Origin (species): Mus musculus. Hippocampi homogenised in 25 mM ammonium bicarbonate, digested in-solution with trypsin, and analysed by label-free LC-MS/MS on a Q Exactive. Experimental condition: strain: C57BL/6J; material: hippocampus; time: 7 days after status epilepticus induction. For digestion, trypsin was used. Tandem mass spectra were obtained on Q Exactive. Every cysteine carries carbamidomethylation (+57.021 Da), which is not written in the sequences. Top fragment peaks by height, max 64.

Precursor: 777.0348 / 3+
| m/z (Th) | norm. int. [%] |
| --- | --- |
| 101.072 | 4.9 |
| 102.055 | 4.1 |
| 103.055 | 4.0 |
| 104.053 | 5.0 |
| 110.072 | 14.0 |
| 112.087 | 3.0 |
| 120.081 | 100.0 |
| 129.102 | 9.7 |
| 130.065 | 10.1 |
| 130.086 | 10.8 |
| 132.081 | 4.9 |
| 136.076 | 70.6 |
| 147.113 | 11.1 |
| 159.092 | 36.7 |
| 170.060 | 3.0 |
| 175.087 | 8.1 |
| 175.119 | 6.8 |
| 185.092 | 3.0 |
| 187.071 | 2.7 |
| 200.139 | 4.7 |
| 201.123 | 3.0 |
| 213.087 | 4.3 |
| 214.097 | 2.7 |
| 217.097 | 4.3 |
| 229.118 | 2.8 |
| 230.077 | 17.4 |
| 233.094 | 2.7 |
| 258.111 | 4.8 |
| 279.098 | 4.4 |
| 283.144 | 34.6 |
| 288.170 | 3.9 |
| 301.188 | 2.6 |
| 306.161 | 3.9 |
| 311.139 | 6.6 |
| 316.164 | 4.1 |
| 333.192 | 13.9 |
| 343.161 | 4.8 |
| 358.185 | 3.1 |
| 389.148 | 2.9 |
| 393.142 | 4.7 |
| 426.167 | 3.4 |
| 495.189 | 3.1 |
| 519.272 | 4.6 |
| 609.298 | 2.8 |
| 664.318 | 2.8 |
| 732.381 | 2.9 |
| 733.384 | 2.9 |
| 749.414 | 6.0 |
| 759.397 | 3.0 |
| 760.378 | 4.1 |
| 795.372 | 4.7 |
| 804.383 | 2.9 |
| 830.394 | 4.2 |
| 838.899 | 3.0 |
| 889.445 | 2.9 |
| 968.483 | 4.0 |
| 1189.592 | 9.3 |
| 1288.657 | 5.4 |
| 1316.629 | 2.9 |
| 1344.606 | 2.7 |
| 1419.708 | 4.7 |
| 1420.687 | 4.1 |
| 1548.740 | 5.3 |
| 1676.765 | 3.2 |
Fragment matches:
y1 147.113
y2 333.192
y3 519.272
y6 889.445
y9 1189.592
y10 1288.657
y11 1419.708
y12 1548.740
y13++ 838.899
b2 311.139
b3 426.167
y1-H2O 129.102
y1-NH3 130.086
y2-NH3 316.164
y13-NH3++ 830.394
a2 283.144
DN internal 230.077
QE internal 258.111
YD internal 279.098
DNI internal 343.161
QEM internal 389.148
YDN internal 393.142
Imm-Q 101.072
Imm-E 102.055
Imm-M 104.053
Imm-R-NH3 112.087
Imm-F 120.081
Imm-Y 136.076
Imm-W 159.092
Top hit: FYDNIQEMVGSRPCIWWK
Confidence: 0.99
Competing matches: none found
Chemical formula: C107H153N27O28S2
Theoretical neutral mass: 2328.0820 Da
Mass error: +0.3 ppm
Backbone bonds with an ion: 11 of 17
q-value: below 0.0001
Protein's organism: Mus musculus